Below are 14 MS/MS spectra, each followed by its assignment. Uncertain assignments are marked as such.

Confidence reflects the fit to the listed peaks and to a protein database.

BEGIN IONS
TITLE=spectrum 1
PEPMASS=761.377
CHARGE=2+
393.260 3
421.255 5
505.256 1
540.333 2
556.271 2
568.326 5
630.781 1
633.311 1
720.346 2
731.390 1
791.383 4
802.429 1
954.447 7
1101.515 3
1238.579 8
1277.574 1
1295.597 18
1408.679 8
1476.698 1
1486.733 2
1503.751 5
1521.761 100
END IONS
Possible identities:
- IIGHFYASQMAQR - 99%
Bond coverage: 9 of 12
Fragment annotation:
* 505.256 = y4
* 633.311 = y5
* 720.346 = y6
* 791.383 = y7
* 954.447 = y8
* 1101.515 = y9
* 1238.579 = y10
* 1295.597 = y11
* 1408.679 = y12
* 421.255 = b4
* 568.326 = b5
* 731.390 = b6
* 802.429 = b7
* 1277.574 = y11-H2O
* 393.260 = a4
* 540.333 = a5
* 1521.761 = precursor

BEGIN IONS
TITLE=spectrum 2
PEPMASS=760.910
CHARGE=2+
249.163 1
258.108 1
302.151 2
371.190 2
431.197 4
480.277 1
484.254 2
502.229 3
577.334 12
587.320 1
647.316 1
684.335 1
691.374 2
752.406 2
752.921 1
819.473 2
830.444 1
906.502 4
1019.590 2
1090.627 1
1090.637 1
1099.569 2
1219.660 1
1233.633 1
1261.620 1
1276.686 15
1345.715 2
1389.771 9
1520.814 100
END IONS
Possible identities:
- MLGEALSKNPGYIK - 99%
Bond coverage: 11 of 13
Fragment annotation:
* 480.277 = y4
* 577.334 = y5
* 691.374 = y6
* 819.473 = y7
* 906.502 = y8
* 1019.590 = y9
* 1090.627 = y10
* 1219.660 = y11
* 1276.686 = y12
* 1389.771 = y13
* 302.151 = b3
* 431.197 = b4
* 502.229 = b5
* 830.444 = b8
* 1261.620 = b12
* 684.335 = b7-H2O
* 1233.633 = a12
* 752.406 = precursor-NH3(2+)
* 1520.814 = precursor
* 258.108 = int(GEA)
* 371.190 = int(LGEA)

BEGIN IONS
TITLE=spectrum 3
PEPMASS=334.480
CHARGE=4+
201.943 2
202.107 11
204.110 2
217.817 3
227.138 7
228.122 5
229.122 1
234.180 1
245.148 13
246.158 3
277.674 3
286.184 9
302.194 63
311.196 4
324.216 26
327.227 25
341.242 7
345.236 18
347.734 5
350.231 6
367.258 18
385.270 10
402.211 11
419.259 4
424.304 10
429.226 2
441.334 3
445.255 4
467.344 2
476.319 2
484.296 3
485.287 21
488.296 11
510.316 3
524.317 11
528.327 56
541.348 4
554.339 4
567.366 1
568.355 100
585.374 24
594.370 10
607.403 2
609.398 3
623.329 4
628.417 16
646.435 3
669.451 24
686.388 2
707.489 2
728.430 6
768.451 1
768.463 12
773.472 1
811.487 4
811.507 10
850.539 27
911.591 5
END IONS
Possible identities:
- GGLRPLLALLRR - 90%
Bond coverage: 3 of 11
Fragment annotation:
* 628.417 = y5
* 476.319 = y8(2+)
* 594.370 = b6

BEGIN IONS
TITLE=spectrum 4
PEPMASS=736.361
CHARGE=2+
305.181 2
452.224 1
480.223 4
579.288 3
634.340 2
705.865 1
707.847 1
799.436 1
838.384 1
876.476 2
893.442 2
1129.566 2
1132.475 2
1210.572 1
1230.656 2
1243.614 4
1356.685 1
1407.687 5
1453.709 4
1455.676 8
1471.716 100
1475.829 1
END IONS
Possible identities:
- DLNHVC[+57.0215]VISETGK - 90%
Bond coverage: 7 of 12
Fragment annotation:
* 305.181 = y3
* 634.340 = y6
* 893.442 = y8
* 1129.566 = y10
* 1243.614 = y11
* 1356.685 = y12
* 480.223 = b4
* 579.288 = b5
* 838.384 = b7
* 452.224 = a4
* 1471.716 = precursor

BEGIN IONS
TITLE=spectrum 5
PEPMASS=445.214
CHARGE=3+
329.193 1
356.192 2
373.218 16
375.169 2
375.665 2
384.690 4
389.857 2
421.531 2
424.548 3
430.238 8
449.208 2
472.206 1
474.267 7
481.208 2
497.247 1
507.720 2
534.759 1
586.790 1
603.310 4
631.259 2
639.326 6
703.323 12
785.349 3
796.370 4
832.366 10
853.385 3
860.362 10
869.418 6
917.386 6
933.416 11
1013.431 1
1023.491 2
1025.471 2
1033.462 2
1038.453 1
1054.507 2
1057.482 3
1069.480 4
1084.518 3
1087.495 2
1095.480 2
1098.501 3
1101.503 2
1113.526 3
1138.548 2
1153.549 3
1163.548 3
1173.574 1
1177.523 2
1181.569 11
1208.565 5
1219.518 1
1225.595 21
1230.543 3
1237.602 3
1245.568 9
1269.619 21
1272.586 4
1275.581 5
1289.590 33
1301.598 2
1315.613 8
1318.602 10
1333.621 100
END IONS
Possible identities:
- RMQEWETTPR - 90%
Bond coverage: 4 of 9
Fragment annotation:
* 373.218 = y3
* 474.267 = y4
* 603.310 = y5
* 1177.523 = y9
* 860.362 = b6
* 481.208 = b7(2+)
* 356.192 = y3-NH3
* 472.206 = b7-H2O(2+)
* 1333.621 = precursor

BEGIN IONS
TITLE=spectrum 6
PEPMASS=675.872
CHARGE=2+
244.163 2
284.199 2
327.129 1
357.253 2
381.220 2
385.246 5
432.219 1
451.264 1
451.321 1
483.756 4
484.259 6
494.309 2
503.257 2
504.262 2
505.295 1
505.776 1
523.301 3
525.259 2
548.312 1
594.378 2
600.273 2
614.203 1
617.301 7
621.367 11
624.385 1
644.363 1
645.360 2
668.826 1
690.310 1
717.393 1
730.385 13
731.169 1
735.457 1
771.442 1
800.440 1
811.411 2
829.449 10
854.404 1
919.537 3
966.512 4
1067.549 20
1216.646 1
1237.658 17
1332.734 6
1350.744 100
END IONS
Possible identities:
- LGITHVLNAAEGR - 99%
Bond coverage: 8 of 12
Fragment annotation:
* 432.219 = y4
* 503.257 = y5
* 617.301 = y6
* 730.385 = y7
* 829.449 = y8
* 966.512 = y9
* 483.756 = y9(2+)
* 1067.549 = y10
* 1237.658 = y12
* 284.199 = b3
* 385.246 = b4
* 621.367 = b6
* 919.537 = b9
* 600.273 = y6-NH3
* 451.264 = b9-H2O(2+)
* 1350.744 = precursor

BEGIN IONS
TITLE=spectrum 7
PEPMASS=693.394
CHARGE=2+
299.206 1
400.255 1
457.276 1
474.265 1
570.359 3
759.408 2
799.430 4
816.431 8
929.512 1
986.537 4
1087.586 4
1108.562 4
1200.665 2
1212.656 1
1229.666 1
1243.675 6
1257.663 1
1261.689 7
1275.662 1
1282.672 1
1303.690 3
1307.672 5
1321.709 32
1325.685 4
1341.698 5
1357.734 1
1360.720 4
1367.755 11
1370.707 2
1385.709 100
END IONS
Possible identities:
- GKLTGLGQSNAALR - 90%
Bond coverage: 6 of 13
Fragment annotation:
* 759.408 = y7
* 816.431 = y8
* 929.512 = y9
* 986.537 = y10
* 1087.586 = y11
* 1200.665 = y12
* 299.206 = b3
* 400.255 = b4
* 457.276 = b5
* 570.359 = b6

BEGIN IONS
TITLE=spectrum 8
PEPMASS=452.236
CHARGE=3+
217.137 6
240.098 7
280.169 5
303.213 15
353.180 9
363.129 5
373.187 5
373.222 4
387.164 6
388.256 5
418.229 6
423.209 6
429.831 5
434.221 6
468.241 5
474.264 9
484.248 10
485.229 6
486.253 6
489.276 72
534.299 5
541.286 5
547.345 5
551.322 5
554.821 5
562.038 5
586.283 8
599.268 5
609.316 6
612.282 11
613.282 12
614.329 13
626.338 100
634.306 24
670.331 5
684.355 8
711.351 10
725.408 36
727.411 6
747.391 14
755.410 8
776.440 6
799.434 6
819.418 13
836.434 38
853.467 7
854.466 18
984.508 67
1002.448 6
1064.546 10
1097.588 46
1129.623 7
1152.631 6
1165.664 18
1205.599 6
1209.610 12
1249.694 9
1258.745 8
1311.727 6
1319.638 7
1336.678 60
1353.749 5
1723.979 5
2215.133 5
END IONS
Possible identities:
- QELMQVHGEKR - 99%
Bond coverage: 7 of 10
Fragment annotation:
* 303.213 = y2
* 489.276 = y4
* 626.338 = y5
* 725.408 = y6
* 853.467 = y7
* 984.508 = y8
* 1097.588 = y9
* 609.316 = y5-NH3
* 836.434 = y7-NH3
* 418.229 = y7-H2O(2+)
* 484.248 = y8-NH3(2+)
* 1209.610 = y10-NH3
* 240.098 = b2-H2O
* 353.180 = b3-H2O
* 612.282 = b5-H2O
* 711.351 = b6-H2O

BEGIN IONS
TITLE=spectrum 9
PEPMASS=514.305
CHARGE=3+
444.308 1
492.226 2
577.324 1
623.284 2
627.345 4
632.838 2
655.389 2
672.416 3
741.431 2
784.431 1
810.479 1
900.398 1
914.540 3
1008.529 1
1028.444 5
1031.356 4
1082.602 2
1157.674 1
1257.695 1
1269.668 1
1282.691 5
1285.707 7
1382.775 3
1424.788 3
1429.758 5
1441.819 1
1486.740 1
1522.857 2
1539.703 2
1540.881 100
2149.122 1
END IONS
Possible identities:
- VRELELELDRLR - 90%
Bond coverage: 5 of 11
Fragment annotation:
* 444.308 = y3
* 672.416 = y5
* 914.540 = y7
* 1285.707 = y10
* 1441.819 = y11
* 627.345 = b5
* 655.389 = y5-NH3
* 784.431 = y6-NH3
* 1424.788 = y11-NH3
* 1540.881 = precursor

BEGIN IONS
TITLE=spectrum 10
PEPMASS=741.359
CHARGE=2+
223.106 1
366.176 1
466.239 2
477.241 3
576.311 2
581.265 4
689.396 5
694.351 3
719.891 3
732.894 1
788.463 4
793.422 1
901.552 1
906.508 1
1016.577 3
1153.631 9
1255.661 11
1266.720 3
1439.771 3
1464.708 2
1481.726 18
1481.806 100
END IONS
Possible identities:
- SYEDLKAELGNSR - 60%
- anything else - 40%
Fragment annotation:
* 223.106 = a2
* 1481.726 = precursor

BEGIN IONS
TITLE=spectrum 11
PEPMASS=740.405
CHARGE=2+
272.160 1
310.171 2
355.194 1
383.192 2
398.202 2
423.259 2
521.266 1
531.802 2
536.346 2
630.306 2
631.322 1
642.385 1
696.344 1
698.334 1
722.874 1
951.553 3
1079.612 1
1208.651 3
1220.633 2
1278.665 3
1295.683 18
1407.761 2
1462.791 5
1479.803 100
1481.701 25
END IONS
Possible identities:
- AISEQTGKELLYK - 99%
Bond coverage: 8 of 12
Fragment annotation:
* 310.171 = y2
* 423.259 = y3
* 536.346 = y4
* 951.553 = y8
* 1079.612 = y9
* 1208.651 = y10
* 1295.683 = y11
* 272.160 = b3
* 630.306 = b6
* 531.802 = y9-NH3(2+)
* 1278.665 = y11-NH3
* 383.192 = b4-H2O
* 1479.803 = precursor

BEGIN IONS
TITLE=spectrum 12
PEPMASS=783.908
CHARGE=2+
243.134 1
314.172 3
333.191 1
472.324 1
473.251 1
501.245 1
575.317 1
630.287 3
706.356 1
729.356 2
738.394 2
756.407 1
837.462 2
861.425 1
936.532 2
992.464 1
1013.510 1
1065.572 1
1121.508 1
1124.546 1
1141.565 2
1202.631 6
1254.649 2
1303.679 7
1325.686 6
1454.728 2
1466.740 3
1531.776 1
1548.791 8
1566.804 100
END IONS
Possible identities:
- GKFLEMC[+57.0215]NDLLAR - 90%
Bond coverage: 5 of 12
Fragment annotation:
* 472.324 = y4
* 861.425 = y7
* 992.464 = y8
* 1121.508 = y9
* 333.191 = b3
* 575.317 = b5
* 706.356 = b6
Another precursor seems to contribute: VYTHEVVTLWYR (2+, m/z 783.41): b4 501.245, b5 630.287, b6 729.356, y5 738.394, y6 837.462, y7 936.532, y8 1065.572, y9 1202.631, y10 1303.679, y11 1466.740

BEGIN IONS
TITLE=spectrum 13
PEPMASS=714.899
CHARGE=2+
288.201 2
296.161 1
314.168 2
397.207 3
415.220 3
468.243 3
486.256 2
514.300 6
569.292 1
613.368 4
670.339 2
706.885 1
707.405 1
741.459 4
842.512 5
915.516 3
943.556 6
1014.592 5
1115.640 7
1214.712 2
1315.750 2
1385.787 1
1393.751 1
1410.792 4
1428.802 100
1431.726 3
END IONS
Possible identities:
- [+42.0106]-ATVTATTKVPEIR - 99%
Bond coverage: 10 of 12
Fragment annotation:
* 288.201 = y2
* 514.300 = y4
* 613.368 = y5
* 741.459 = y6
* 842.512 = y7
* 943.556 = y8
* 1014.592 = y9
* 1115.640 = y10
* 1214.712 = y11
* 1315.750 = y12
* 314.168 = b3
* 415.220 = b4
* 486.256 = b5
* 915.516 = b9
* 296.161 = b3-H2O
* 397.207 = b4-H2O
* 468.243 = b5-H2O
* 569.292 = b6-H2O
* 670.339 = b7-H2O
* 1428.802 = precursor

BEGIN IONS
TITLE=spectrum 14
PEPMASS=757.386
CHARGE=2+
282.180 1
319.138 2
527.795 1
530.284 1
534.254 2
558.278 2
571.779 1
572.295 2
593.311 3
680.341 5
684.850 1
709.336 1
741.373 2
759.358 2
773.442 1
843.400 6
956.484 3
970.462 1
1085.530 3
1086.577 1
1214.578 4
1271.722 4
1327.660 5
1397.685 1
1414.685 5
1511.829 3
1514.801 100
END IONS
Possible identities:
- VSLEEIYSGC[+57.0215]TKK - 99%
Bond coverage: 8 of 12
Fragment annotation:
* 593.311 = y5
* 680.341 = y6
* 843.400 = y7
* 956.484 = y8
* 1085.530 = y9
* 1214.578 = y10
* 1327.660 = y11
* 1414.685 = y12
* 558.278 = b5
* 1397.685 = y12-NH3
* 282.180 = b3-H2O
* 530.284 = a5

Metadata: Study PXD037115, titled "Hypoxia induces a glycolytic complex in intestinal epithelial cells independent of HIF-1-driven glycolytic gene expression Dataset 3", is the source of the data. Sample species: Homo sapiens. The study asks how hypoxia promotes glycolysis beyond HIF-1-driven transcription of glycolytic enzymes. Rate-limiting glycolytic enzymes were immunoprecipitated from Caco-2 intestinal epithelial cells kept in normoxia or hypoxia (1% O2), and their interactomes were analysed by mass spectrometry. The protease used was trypsin. The peptides were measured on Q Exactive. Fragment m/z values are singly charged equivalents where a charge could be assigned, and as recorded otherwise.